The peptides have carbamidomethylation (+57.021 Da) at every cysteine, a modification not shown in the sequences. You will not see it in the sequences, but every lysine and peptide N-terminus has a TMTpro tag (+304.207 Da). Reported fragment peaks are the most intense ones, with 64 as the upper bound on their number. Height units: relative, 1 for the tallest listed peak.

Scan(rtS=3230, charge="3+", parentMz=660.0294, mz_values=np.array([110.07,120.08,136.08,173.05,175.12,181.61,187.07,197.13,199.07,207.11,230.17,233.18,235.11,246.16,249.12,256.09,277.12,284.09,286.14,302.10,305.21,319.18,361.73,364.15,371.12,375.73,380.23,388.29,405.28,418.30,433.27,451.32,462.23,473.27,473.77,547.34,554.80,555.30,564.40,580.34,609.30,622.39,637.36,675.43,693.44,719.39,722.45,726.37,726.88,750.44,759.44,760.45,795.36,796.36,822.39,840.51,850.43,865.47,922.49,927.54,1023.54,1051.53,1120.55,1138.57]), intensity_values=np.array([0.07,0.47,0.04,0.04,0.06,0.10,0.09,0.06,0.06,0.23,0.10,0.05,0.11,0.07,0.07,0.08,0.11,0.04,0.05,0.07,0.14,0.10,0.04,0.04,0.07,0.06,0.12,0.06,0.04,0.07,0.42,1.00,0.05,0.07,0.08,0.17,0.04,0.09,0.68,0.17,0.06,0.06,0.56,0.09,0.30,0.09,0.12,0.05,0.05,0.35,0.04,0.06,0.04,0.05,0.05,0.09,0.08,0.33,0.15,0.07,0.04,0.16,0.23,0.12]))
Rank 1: QFGIDGESFELK (0.99)
Molecular formula: C78[13C]14H142N16[15N]4O27; Backbone bonds with an ion: 11 of 11; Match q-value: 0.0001; From protein: RNA 3'-terminal phosphate cyclase-like protein (RCL1, Q9Y2P8); Location: 142-153; Species: Homo sapiens
Assigned peaks: 451.32 is y1 | 564.40 is y2 | 637.36 is b3 | 120.08 is imm(F) | 433.27 is b1 | 750.44 is b4 | 865.47 is b5 | 693.44 is y3 | 1120.55 is b8-H2O | 207.11 is internal SF-CO | 580.34 is b2 | 1051.53 is b7 | 922.49 is b6 | 305.21 is intact tag | 1138.57 is b8 | 722.45 is a4 | 277.12 is internal FE | 235.11 is internal SF | 187.07 is internal GE | 675.43 is y3-H2O | 840.51 is y4 | 249.12 is internal FE-CO | 927.54 is y5 | 302.10 is internal DGE | 286.14 is internal GID | 364.15 is internal ESF | 1023.54 is a7 | 173.05 is internal DG | 405.28 is a1 | 284.09 is internal DGE-H2O

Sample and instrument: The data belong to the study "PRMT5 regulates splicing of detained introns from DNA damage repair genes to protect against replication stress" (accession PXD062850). Source species: Homo sapiens. Urea lysis, reduction and alkylation, chloroform-methanol precipitation, LysC/trypsin digestion, TMT labelling, basic pH reversed-phase fractionation (96 concatenated to 24, 12 analysed), LC-MS/MS on Orbitrap Eclipse. The sample: material: Merkel cell carcinoma cells. The protein sample was treated with trypsin for digestion. The instrument was Orbitrap Eclipse, and the fragmentation method was HCD.